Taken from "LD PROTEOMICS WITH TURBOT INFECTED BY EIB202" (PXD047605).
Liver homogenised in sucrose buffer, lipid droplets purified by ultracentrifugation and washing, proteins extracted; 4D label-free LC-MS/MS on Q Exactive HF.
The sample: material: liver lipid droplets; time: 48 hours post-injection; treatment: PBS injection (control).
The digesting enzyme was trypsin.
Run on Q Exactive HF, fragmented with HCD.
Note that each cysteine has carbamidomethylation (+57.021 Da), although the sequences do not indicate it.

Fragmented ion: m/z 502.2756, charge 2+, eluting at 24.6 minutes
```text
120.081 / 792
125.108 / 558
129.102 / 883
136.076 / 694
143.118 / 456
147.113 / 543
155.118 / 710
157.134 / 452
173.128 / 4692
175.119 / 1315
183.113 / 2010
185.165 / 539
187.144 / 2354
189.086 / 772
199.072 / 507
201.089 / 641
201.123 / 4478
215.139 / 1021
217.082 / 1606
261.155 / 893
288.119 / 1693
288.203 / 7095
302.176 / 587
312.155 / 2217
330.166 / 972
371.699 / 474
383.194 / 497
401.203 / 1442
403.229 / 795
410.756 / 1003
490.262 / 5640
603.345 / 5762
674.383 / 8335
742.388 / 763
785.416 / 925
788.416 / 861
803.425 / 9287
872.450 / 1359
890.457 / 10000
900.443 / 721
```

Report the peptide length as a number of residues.
Residues: 9.

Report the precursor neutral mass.
1002.537 Da, which is the difference m/z − 1.00728 multiplied by 2.

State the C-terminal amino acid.
Arginine (R)

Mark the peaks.
175.119 (y1) | 288.203 (y2) | 403.229 (y3) | 490.262 (y4) | 603.345 (y5) | 302.176 (y5^2+) | 674.383 (y6) | 803.425 (y7) | 890.457 (y8) | 201.123 (b2) | 330.166 (b3) | 401.203 (b4) | 785.416 (y7-18) | 872.450 (y8-18) | 183.113 (b2-18) | 312.155 (b3-18) | 383.194 (b4-18) | 173.128 (a2) | 189.086 (int(SE-28)) | 199.072 (int(SE-18)) | 201.089 (int(EA)) | 217.082 (int(SE)) | 288.119 (int(SEA))

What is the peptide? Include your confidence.
LSEALSDLR, very high

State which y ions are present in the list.
y1, y2, y3, y4, y5, y6, y7 and y8.

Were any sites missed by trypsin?
Zero.

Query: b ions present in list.
b2, b3 and b4.

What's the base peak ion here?
The ion y8 gives the peak at m/z 890.457; it corresponds to the last 8 residues (SEALSDLR), charge 1+.